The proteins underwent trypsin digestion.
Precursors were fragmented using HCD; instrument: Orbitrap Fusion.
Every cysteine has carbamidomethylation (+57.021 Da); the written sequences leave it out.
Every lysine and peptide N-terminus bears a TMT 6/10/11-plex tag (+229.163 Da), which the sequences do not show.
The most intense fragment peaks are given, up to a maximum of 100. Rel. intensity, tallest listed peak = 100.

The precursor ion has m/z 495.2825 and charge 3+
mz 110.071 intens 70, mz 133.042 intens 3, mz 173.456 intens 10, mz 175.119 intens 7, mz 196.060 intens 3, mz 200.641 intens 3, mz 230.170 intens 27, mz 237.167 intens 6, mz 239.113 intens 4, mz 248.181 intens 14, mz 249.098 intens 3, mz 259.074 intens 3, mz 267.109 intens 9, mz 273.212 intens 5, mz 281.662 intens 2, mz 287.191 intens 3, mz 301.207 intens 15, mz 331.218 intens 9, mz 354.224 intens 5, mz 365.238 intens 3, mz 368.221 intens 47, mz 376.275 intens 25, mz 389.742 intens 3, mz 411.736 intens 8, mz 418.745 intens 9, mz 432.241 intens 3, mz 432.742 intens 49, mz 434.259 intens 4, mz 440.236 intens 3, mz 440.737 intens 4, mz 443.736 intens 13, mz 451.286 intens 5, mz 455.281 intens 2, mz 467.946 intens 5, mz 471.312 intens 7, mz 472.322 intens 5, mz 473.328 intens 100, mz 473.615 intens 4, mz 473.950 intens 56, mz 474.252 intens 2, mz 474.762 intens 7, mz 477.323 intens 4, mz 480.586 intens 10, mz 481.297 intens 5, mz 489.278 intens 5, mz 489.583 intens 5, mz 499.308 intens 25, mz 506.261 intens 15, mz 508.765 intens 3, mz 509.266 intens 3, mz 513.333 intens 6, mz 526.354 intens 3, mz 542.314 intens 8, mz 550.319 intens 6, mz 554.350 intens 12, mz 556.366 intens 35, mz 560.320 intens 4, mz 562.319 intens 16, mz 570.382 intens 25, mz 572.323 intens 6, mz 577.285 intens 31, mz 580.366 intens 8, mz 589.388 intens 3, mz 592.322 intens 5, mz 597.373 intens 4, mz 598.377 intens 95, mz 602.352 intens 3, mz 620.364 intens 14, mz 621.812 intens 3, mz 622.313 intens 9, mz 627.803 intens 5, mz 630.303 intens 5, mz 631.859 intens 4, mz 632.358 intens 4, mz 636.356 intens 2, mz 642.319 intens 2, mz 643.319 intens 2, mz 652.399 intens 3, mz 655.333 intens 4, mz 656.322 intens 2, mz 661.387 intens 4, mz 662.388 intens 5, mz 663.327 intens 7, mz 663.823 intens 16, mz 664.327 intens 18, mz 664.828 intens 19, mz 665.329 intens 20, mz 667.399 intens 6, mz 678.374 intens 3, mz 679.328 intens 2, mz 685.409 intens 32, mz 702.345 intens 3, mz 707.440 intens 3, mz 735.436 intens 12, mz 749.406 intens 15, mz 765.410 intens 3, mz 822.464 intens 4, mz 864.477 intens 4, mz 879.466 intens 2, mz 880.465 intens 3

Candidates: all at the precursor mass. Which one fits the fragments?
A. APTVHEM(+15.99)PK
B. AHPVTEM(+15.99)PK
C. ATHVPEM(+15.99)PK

APTVHEM(+15.99)PK, labeled A. How many b and y ions match? 15 for A, 12 for B and 12 for C.

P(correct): 99%
Peak assignments: 473.328 -> y2, 598.377 -> b4, 110.071 -> immonium H, 473.950 -> prec-CH4SO³⁺, 432.742 -> b6²⁺, 368.221 -> b5²⁺, 556.366 -> y3-CH4SO, 685.409 -> y4-CH4SO, 230.170 -> tag ion, 376.275 -> y1, 570.382 -> a4, 499.308 -> b3, 301.207 -> b1, 749.406 -> y4, 506.261 -> b7²⁺, 620.364 -> y3, 443.736 -> y5²⁺, 735.436 -> b5, 267.109 -> internal HE, 411.736 -> y5-CH4SO²⁺, 580.366 -> b4-H2O, 471.312 -> a3, 237.167 -> y2²⁺, 481.297 -> b3-H2O, 489.278 -> prec-H2O³⁺, 592.322 -> y8²⁺, 273.212 -> a1, 822.464 -> y5-CH4SO, 560.320 -> y8-CH4SO²⁺, 239.113 -> internal HE-CO, 864.477 -> b6, 602.352 -> y3-H2O, 249.098 -> internal HE-H2O, 707.440 -> a5